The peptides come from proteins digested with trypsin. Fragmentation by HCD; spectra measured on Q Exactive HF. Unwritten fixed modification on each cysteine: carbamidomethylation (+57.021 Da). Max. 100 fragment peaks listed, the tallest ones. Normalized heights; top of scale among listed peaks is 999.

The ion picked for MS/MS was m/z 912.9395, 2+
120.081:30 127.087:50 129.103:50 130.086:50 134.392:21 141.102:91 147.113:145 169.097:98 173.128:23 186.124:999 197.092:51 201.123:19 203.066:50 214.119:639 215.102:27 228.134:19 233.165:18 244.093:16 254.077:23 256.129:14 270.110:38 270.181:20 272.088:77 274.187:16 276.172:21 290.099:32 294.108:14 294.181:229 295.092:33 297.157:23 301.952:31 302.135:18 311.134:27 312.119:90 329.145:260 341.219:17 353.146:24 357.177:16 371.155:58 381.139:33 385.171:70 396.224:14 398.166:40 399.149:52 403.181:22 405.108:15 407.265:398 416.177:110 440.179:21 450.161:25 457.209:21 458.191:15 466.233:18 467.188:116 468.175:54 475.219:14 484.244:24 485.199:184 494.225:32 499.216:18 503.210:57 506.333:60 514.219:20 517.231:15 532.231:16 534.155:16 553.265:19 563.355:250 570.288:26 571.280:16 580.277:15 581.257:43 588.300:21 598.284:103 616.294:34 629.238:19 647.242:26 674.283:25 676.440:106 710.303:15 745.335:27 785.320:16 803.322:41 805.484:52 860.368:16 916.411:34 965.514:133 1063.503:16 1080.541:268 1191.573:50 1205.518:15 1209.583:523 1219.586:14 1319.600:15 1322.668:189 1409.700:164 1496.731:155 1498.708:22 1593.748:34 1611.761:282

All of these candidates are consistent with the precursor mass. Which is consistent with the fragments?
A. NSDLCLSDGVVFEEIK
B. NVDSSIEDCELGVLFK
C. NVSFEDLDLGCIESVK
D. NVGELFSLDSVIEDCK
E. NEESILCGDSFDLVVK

Pick B, NVDSSIEDCELGVLFK.

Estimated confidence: near certain, 99%
Annotated peaks: {"imm(F)": 120.081, "y1-H2O": 129.103, "y1-NH3": 130.086, "y1": 147.113, "internal SI-CO": 173.128, "a2": 186.124, "b2-NH3": 197.092, "internal SI": 201.123, "internal DS": 203.066, "b2": 214.119, "internal VD": 215.102, "internal LGV": 270.181, "internal DSS-H2O": 272.088, "y2-H2O": 276.172, "internal DSS": 290.099, "y2": 294.181, "internal VDS": 302.135, "b3-H2O": 311.134, "b3-NH3": 312.119, "b3": 329.145, "b4-H2O": 398.166, "b4-NH3": 399.149, "internal DSSI": 403.181, "internal EDC": 405.108, "y3": 407.265, "b4": 416.177, "b5-H2O": 485.199, "b5": 503.210, "y4": 506.333, "y5": 563.355, "a6": 588.300, "b6-H2O": 598.284, "b6": 616.294, "y6": 676.440, "b7": 745.335, "y7": 805.484, "b8": 860.368, "y8": 965.514, "y9-NH3": 1063.503, "y9": 1080.541, "y10-H2O": 1191.573, "y10": 1209.583, "y11": 1322.668, "y12": 1409.700, "y13": 1496.731, "y14-H2O": 1593.748, "y14": 1611.761}